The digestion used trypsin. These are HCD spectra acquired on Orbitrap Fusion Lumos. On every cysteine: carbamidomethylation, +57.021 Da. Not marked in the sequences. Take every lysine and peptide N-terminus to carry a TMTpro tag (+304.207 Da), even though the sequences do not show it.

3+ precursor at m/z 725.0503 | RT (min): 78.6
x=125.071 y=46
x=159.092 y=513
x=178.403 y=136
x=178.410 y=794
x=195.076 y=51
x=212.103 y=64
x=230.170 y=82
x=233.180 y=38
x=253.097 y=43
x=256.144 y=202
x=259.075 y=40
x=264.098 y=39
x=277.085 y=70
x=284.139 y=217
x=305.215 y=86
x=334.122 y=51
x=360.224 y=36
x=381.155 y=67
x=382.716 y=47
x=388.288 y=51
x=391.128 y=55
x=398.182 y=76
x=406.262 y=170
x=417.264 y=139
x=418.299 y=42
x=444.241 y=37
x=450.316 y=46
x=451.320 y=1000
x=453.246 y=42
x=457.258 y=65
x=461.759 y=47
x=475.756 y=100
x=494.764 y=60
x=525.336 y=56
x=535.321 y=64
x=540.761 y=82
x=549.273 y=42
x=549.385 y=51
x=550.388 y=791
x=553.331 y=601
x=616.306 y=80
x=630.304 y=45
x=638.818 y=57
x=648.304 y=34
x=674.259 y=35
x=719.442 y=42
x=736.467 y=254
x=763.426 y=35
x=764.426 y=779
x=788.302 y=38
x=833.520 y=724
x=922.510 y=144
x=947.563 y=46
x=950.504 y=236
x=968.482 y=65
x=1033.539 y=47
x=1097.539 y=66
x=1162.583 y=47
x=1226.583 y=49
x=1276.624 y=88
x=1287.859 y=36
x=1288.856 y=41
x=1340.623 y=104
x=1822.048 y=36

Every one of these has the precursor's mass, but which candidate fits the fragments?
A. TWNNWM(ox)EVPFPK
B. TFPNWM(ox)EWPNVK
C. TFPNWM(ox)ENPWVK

Answer: C (TFPNWM(ox)ENPWVK). Totals of matched b and y ions: 2 for A, 9 for B and 13 for C.

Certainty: almost certain, 99%
Fragment annotation: 159.092 W immonium, 212.103 PN internal, 256.144 PW-CO internal, 259.075 M(ox)E-H2O internal, 277.085 M(ox)E internal, 284.139 PW internal, 305.215 whole tag, 334.122 WM(ox) internal, 360.224 y3-NH3++, 391.128 M(ox)EN internal, 398.182 PNW internal, 406.262 b1, 417.264 y4++, 451.320 y1, 525.336 a2, 535.321 b2-H2O, 550.388 y2, 553.331 b2, 674.259 PNWM(ox)E internal, 719.442 y3-NH3, 736.467 y3, 764.426 b4, 788.302 PNWM(ox)EN internal, 833.520 y4, 922.510 a5, 947.563 y5, 950.504 b5, 1033.539 b6-CH4SO, 1097.539 b6, 1162.583 b7-CH4SO, 1226.583 b7, 1276.624 b8-CH4SO, 1340.623 b8